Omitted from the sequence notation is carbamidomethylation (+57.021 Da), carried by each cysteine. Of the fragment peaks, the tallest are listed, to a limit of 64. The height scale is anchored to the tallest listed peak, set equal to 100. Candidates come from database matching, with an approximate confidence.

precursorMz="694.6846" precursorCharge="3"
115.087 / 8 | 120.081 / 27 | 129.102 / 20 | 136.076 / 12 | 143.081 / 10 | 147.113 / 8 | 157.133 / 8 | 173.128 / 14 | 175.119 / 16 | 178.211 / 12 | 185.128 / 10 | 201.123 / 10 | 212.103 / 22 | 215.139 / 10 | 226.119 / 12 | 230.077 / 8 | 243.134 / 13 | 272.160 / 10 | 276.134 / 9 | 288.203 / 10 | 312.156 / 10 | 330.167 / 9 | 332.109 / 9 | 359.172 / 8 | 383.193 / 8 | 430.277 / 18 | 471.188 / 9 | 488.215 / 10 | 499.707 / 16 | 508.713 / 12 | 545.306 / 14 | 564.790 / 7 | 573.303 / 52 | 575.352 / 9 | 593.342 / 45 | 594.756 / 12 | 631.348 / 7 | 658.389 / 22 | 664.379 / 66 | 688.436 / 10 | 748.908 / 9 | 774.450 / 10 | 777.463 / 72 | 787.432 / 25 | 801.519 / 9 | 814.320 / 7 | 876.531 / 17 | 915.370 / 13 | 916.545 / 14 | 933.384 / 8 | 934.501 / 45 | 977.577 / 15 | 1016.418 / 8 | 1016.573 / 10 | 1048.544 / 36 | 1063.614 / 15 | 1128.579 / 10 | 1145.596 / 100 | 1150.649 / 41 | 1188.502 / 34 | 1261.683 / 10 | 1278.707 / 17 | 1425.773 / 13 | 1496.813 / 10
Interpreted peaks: -
Top candidate: not identified

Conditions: Species of origin: Borreliella burgdorferi. Sample conditions: run type: fraction series; strain: B31-5A4; extract: total proteome, high pH reversed-phase fractionation; fraction: fraction 2.